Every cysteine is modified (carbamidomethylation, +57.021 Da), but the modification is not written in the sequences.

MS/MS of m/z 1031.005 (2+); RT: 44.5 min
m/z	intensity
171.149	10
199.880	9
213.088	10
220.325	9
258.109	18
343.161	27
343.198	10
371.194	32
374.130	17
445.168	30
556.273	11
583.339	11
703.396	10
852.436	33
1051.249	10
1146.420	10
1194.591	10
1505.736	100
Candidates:
- (carb)-VDINAPDVDVQGPDWHLK | 0.40
Measured neutral mass: 2059.995 Da
Explained peaks: 213.088 int PD, 258.109 b_2, 343.161 int DIN, 343.198 a_3, 371.194 b_3, 556.273 b_5, 583.339 y_4, 852.436 y_7, 1194.591 y_10, 1505.736 y_13

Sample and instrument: This sample is of Mus musculus origin. Conditions of this sample: strain: NIH3T3; material: cell lysate; extract: biotinylated 20(S)-hydroxycholesterol probe pulldown. Protease for the digest: trypsin. Fragmentation: HCD.